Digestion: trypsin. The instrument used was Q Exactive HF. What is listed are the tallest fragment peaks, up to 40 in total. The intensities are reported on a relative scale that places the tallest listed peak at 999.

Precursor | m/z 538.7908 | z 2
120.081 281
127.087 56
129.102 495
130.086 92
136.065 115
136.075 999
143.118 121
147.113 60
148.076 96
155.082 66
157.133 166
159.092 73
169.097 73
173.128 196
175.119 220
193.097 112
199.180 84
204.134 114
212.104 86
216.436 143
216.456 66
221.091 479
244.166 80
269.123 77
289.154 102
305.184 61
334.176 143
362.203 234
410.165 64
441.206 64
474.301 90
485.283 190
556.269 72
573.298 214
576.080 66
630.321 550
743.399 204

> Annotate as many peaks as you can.
m/z 147.113: y(1) +K
m/z 204.134: y(2) +G
m/z 305.184: y(3) +T
m/z 362.203: y(4) +G
m/z 573.298: y(6) +PN
m/z 630.321: y(7) +G
m/z 743.399: y(8) +L
m/z 221.091: b(2) +YG
m/z 334.176: b(3) +L
m/z 129.102: y(1)-H2O
m/z 130.086: y(1)-NH3
m/z 556.269: y(6)-NH3
m/z 193.097: a(2)
m/z 127.087: int. GP-CO
m/z 155.082: int. GP
m/z 212.104: int. PN
m/z 269.123: int. GPN
m/z 136.075: imm(Y)

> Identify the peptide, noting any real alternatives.
YGLLGPNGTGK - 0.99

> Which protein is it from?
Translational elongation factor EF-1 alpha (An07g02650, A0A9W6E959, Aspergillus niger), residues 477 to 487 (shared; other genes: 9).

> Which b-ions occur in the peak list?
b2 and b3.

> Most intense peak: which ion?
m/z 136.075 is labelled imm(Y), which refers to the immonium ion of tyrosine.

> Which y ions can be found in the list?
y1, y2, y3, y4, y6, y7 and y8.